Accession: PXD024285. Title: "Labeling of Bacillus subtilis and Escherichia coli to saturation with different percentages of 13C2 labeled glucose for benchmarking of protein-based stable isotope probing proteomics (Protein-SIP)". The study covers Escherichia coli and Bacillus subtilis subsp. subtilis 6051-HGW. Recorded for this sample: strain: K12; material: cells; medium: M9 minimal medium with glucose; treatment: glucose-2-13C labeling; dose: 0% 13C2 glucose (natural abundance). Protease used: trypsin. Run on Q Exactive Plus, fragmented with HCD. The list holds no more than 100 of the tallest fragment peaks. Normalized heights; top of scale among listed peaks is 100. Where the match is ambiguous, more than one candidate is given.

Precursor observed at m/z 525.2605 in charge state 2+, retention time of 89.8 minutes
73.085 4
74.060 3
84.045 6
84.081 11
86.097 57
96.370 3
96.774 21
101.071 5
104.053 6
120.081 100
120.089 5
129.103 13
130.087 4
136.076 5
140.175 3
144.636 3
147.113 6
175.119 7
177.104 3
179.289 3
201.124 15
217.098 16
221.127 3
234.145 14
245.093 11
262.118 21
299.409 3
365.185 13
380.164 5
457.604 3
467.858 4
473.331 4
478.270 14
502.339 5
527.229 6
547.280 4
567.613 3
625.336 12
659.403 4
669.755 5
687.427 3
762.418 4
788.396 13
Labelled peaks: 147.113 is y(1) +K | 234.145 is y(2) +S | 365.185 is y(3) +M | 478.270 is y(4) +I | 625.336 is y(5) +F | 788.396 is y(6) +Y | 262.118 is b(2) +FN | 129.103 is y(1)-H2O | 130.087 is y(1)-NH3 | 245.093 is b(2)-NH3 | 84.081 is Imm-K-NH3 | 86.097 is Imm-L/I | 104.053 is Imm-M | 120.081 is Imm-F | 136.076 is Imm-Y
Suggested sequence: FNYFIMSK
Chance of being right: 99%
Molecular formula: C51H72N10O12S | Calculated mass: 1048.5052 Da | Share of listed intensity explained: 66% | Bonds covered: 6 of 7 | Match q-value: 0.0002 | Species: Escherichia coli | Measured neutral mass: 1048.506 Da | Stretches of unproven order: F1-N2